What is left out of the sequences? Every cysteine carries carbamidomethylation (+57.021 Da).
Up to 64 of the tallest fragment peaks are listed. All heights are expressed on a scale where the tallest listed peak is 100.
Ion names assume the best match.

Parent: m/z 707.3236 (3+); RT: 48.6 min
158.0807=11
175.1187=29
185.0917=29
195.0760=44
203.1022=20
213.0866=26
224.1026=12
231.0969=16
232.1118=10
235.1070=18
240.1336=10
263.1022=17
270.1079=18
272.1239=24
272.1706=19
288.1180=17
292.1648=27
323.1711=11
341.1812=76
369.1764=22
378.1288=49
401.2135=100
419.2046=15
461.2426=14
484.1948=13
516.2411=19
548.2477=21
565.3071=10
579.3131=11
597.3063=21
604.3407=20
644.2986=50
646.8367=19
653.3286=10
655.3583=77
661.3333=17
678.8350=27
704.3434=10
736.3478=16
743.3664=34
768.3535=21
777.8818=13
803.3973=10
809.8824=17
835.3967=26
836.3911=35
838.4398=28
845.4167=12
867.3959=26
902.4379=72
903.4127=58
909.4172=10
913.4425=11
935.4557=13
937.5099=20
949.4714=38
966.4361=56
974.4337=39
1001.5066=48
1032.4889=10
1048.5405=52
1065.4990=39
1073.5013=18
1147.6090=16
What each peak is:
ion	m/z
y1 +R	175.1187
y2 +P	272.1706
y3 +M[Oxidation]	419.2046
y4 +E	548.2477
y5 +I	661.3333
y7 +TM[Oxidation]	909.4172
y8 +G	966.4361
y9 +V	1065.4990
y10++ +K	597.3063
y11++ +Y	678.8350
y12++ +D	736.3478
y13++ +F	809.8824
y14++ +D	867.3959
b2 +ET	231.0969
b3 +G	288.1180
y7-CH4SO	845.4167
y8-CH4SO	902.4379
y9-CH4SO	1001.5066
y10-CH4SO++	565.3071
y11-CH4SO++	646.8367
y13-CH4SO++	777.8818
y14-CH4SO++	835.3967
b2-H2O	213.0866
b3-H2O	270.1079
b4-H2O	369.1764
a2	203.1022
internal GVD	272.1239
internal DFD	378.1288
Leading candidate: ETGVDFDYKVGTM[Oxidation]IEM[Oxidation]PR (90%)
Modifications: oxidation on M13 and oxidation on M16
Precursor mass error: -5.3 ppm
Bonds covered: 15 of 17
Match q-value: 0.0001
Likely interfering peptide: INNLDHELVVACVQDPER, charge 3, m/z 707.68; its peaks: y3 401.2135, y4 516.2411, y5 644.2986, y6 743.3664, b7 836.3911, b8 949.4714, y8 974.4337, b9 1048.5405, y9 1073.5013, b10 1147.6090

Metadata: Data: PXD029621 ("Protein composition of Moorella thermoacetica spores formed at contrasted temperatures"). The sample originates from Moorella thermoacetica ATCC 39073. Sample details: strain: ATCC 39073; material: spores; treatment: sporulation at 55 °C; medium: meat liver agar; extract: total spore protein extract. Enzyme: trypsin. MS instrument: Exactive Plus | fragmentation: HCD.